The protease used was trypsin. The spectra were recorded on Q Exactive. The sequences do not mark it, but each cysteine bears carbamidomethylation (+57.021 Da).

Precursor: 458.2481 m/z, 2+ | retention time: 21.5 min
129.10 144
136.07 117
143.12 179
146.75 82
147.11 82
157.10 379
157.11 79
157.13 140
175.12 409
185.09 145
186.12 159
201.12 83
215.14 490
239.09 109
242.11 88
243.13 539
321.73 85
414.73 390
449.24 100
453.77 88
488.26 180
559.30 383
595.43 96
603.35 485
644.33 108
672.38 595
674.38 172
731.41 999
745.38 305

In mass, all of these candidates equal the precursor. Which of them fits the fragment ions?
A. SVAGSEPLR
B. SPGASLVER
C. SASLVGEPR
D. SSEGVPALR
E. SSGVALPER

Answer: B (SPGASLVER).

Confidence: firm, 99%
Labelled peaks: y1 175.12, y5 603.35, y6 674.38, y7 731.41, y8²⁺ 414.73, b2 185.09, b3 242.11, y1-H2O 157.11, a2 157.10, precursor-H2O²⁺ 449.24, SL internal 201.12